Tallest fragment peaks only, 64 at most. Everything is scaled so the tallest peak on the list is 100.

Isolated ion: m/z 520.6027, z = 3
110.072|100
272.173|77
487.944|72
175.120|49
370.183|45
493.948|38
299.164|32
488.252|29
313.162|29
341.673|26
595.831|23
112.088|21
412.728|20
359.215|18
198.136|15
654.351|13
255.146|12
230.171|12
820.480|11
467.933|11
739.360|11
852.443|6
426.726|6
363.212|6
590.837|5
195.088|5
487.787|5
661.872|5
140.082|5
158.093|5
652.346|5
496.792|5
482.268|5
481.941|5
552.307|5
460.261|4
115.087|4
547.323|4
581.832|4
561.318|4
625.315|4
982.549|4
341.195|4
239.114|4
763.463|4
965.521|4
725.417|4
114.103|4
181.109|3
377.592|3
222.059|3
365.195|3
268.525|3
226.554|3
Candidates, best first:
#1 [TMT6plex]-EEHGGLIRS[Phospho]PR | high
Modifications: a TMT 6/10/11-plex tag on the N-terminus and phosphorylation on S9; Formula: C60[13C]4H108N20[15N]O22P; Precursor mass error: +2.7 ppm; Explained intensity: 72%; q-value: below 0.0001; Protein match: Splicing factor U2AF 65 kDa subunit (U2af2, P26369); Protein positions: 71-81; Precursor neutral mass: 1558.786 Da
Annotation:
110.072|100 = imm H
272.173|77 = y(2)
487.944|72 = precursor-H3PO4^3
175.120|49 = y(1)
370.183|45 = b(5)^2
493.948|38 = none
299.164|32 = none
488.252|29 = b(2)
313.162|29 = b(3)^2
341.673|26 = b(4)^2
595.831|23 = b(9)-H3PO4^2
112.088|21 = imm R-NH3
412.728|20 = none
359.215|18 = b(1)
198.136|15 = none
654.351|13 = none
255.146|12 = y(2)-NH3
230.171|12 = whole tag
820.480|11 = none
467.933|11 = none
739.360|11 = b(5)
852.443|6 = b(6)
426.726|6 = b(6)^2
363.212|6 = none
590.837|5 = none
195.088|5 = internal-HG
487.787|5 = y(9)-H3PO4^2
661.872|5 = none
140.082|5 = none
158.093|5 = y(1)-NH3
652.346|5 = none
496.792|5 = none
482.268|5 = none
481.941|5 = none
552.307|5 = b(8)-H2O^2
460.261|4 = a(2)
115.087|4 = none
547.323|4 = none
581.832|4 = none
561.318|4 = b(8)^2
625.315|4 = b(3)
982.549|4 = none
341.195|4 = y(3)-H3PO4
239.114|4 = none
763.463|4 = none
965.521|4 = b(7)
725.417|4 = none
114.103|4 = none
181.109|3 = none
377.592|3 = none
222.059|3 = none
365.195|3 = internal-HGGL
268.525|3 = none
226.554|3 = none

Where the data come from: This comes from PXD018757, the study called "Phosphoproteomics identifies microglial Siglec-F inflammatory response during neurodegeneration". Source species: Mus musculus. The peptides result from digestion with trypsin. Fragmented by HCD.